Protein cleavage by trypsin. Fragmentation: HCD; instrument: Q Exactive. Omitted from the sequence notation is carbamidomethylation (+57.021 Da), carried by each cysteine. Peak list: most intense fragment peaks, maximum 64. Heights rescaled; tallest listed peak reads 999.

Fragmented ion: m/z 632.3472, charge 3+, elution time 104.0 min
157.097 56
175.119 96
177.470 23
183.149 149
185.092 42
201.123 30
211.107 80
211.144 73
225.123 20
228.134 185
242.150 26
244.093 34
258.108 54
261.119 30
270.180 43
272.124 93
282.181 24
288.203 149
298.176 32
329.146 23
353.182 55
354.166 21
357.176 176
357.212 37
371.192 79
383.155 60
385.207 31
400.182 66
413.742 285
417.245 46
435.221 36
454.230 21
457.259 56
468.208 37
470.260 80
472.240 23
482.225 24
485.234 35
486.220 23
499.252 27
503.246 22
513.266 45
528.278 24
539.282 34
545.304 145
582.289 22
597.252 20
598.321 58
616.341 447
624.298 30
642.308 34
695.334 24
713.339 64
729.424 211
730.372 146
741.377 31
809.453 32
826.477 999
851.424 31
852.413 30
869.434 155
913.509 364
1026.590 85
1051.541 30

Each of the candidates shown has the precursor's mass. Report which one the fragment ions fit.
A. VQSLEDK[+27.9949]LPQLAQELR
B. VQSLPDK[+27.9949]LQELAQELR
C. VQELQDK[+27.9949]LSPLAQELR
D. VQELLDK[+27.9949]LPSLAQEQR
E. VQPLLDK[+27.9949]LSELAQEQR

C
The counts of b and y ions that match are 7 for A, 7 for B, 18 for C, 4 for D and 2 for E.

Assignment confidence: fairly high, 90%
Marked peaks:
y(1): 175.119
y(2): 288.203
y(3): 417.245
y(4): 545.304
y(5): 616.341
y(6): 729.424
y(7): 826.477
y(7)++: 413.742
y(8): 913.509
y(8)++: 457.259
y(9): 1026.590
b(2): 228.134
b(3): 357.176
b(4): 470.260
b(5): 598.321
b(6): 713.339
b(7): 869.434
b(7)++: 435.221
y(4)-NH3: 528.278
y(7)-NH3: 809.453
b(2)-NH3: 211.107
b(6)-H2O: 695.334
b(7)-H2O: 851.424
b(7)-NH3: 852.413
b(9)-H2O: 1051.541
internal-SP-CO: 157.097
internal-PL-CO: 183.149
internal-SP: 185.092
internal-LS: 201.123
internal-PL: 211.144
internal-LQ: 242.150
internal-QD: 244.093
internal-QE: 258.108
internal-K[+27.9949]L: 270.180
internal-DK[+27.9949]: 272.124
internal-PLA: 282.181
internal-LSP: 298.176
internal-AQE: 329.146
internal-QEL-H2O: 353.182
internal-K[+27.9949]LS: 357.212
internal-QEL: 371.192
internal-DK[+27.9949]L: 385.207
internal-QDK[+27.9949]: 400.182
internal-DK[+27.9949]LS: 472.240
internal-ELQD: 486.220
internal-QELQ: 499.252
internal-LQDK[+27.9949]: 513.266
internal-PLAQE: 539.282